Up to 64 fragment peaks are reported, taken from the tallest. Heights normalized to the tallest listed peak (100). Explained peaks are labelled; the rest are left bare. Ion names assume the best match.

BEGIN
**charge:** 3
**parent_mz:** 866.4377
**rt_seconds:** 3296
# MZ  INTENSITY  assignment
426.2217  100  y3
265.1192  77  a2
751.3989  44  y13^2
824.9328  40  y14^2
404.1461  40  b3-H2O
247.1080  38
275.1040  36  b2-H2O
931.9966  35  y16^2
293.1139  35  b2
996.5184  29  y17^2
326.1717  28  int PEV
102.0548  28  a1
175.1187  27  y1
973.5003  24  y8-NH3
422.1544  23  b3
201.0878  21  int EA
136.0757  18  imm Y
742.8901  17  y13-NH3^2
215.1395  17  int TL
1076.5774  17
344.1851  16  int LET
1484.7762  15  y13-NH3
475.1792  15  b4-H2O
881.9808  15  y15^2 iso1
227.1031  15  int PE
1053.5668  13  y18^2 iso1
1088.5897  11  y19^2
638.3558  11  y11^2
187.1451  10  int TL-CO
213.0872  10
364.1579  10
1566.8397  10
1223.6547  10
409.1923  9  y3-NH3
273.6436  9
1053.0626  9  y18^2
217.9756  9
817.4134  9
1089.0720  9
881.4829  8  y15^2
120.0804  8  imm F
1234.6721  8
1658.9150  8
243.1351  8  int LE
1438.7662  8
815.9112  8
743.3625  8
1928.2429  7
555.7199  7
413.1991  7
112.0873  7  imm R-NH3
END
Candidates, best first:
- EYEALETLFPEVSVPRPVDHNR (confidence 99%)
Chemical formula: C116H177N31O37
Monoisotopic mass: 2596.2922 Da
Share of listed intensity explained: 81%
Bond coverage: 11 of 21
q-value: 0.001

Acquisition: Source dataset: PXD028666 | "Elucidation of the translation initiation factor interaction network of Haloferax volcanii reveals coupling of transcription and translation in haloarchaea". The sample material stems from Haloferax volcanii. Recorded for this sample: material: cytoplasmic extract, nickel affinity eluate; extract: His6-tag co-affinity isolation, tryptic digest. For digestion, trypsin was used. Precursors were fragmented using HCD; instrument: LTQ Orbitrap Velos.